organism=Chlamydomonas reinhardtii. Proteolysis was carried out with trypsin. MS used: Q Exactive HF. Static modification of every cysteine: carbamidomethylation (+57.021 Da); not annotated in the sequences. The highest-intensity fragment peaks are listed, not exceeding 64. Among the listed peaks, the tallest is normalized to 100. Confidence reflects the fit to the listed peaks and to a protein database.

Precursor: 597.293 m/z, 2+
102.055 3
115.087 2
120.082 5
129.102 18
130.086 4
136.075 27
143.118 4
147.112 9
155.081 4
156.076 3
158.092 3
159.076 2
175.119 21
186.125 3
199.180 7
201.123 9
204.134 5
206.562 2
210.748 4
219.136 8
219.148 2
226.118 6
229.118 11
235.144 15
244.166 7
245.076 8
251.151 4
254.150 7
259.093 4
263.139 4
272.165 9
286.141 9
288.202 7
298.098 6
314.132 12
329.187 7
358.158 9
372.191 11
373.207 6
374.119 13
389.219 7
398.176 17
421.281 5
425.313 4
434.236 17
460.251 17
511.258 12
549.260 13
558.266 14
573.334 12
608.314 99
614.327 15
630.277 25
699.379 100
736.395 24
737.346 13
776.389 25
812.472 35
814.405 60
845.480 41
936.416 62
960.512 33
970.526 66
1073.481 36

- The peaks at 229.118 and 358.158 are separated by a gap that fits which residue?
  The observed gap, 129.040, agrees with the residue mass of glutamate (E), 129.043.

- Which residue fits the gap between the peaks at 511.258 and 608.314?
  Gap of 97.056 observed, consistent with residue mass 97.053 for proline (P).

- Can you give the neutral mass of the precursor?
  Applying (m/z − 1.00728) × 2 yields 1192.571 Da.

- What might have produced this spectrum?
  LDEEVPLGGAGH, probability 0.98

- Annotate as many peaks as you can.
  102.055 immonium E | 156.076 y1+ | 201.123 a2+ | 229.118 b2+ | 358.158 b3+ | 398.176 y5+ | 511.258 y6+ | 608.314 y7+

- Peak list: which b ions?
  b2 and b3.

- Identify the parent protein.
  Bidirectional sugar transporter SWEET (CHLRE_06g271800v5, A8HVV8), residues 238 to 249.